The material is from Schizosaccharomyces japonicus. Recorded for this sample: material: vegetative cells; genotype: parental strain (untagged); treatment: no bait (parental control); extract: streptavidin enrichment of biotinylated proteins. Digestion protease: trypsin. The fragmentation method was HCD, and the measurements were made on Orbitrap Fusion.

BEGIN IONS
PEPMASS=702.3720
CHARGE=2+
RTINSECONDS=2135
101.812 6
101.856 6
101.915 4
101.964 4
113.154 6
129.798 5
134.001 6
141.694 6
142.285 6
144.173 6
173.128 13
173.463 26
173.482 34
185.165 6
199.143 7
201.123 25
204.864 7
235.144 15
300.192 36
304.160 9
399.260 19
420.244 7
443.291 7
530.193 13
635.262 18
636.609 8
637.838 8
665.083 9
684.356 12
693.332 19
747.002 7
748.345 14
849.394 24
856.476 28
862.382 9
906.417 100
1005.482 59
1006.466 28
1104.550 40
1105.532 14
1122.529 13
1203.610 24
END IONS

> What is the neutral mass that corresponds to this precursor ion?
1402.729 Da = 2 × (m/z − 1.00728).

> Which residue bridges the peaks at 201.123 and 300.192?
Delta = 99.069; match: valine (V) (residue mass 99.068).

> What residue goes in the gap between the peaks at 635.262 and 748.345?
The spacing of 113.083 matches leucine or isoleucine (L/I), whose residue mass is 113.084.

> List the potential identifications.
TVVVVGTITDDER (99%)

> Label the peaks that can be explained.
mz,ion
304.160,y2 +ER
635.262,y5 +TDD
748.345,y6 +I
849.394,y7 +T
906.417,y8 +G
1005.482,y9 +V
1104.550,y10 +V
1203.610,y11 +V
201.123,b2 +TV
300.192,b3 +V
399.260,b4 +V
173.128,a2
199.143,VV internal

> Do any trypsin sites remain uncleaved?
No missed cleavages.

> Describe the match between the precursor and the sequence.
The m/z should be 702.3725 in theory, so the error is -0.7 ppm.

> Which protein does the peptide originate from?
60S ribosomal protein L18 (rpl18a, B6K0N9), residues 81 to 93.